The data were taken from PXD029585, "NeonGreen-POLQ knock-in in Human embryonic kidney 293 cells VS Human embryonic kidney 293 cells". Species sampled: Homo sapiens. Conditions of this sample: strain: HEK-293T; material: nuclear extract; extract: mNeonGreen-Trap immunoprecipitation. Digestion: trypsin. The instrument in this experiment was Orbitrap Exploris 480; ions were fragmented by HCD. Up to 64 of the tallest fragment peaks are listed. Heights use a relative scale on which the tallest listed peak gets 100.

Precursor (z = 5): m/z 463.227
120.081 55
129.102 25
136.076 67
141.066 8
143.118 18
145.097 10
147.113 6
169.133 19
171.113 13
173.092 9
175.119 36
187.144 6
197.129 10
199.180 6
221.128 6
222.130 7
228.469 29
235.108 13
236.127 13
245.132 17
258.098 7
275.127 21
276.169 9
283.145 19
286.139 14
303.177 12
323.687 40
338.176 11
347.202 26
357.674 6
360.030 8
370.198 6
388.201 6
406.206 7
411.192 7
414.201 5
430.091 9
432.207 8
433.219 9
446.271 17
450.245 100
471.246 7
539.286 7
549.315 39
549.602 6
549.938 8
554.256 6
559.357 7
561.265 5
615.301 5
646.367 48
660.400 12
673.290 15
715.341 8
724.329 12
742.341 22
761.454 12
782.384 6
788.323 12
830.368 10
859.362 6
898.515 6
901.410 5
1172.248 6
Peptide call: VADFGSATFDHEHHTTIVATR [very strong, 99%]
Modifications: none
Matched intensity: 23%
Bonds covered: 11 of 20
Protein: Dual specificity protein kinase CLK3 (CLK3, P49761)
Stretches of unproven order: V1-A2, F4-T8, F9-H13
Assigned peaks: 120.081 -> immonium F, 143.118 -> a2, 171.113 -> b2, 175.119 -> y1, 276.169 -> y2, 286.139 -> b3, 347.202 -> y3, 446.271 -> y4, 559.357 -> y5, 660.400 -> y6, 761.454 -> y7, 782.384 -> y13++, 898.515 -> y8
Probable co-eluting peptide: YFKDTSPVFQR/3 at m/z 463.24, with 303.177 -> y2, 450.245 -> y3, 549.315 -> y4, 646.367 -> y5, 742.341 -> b6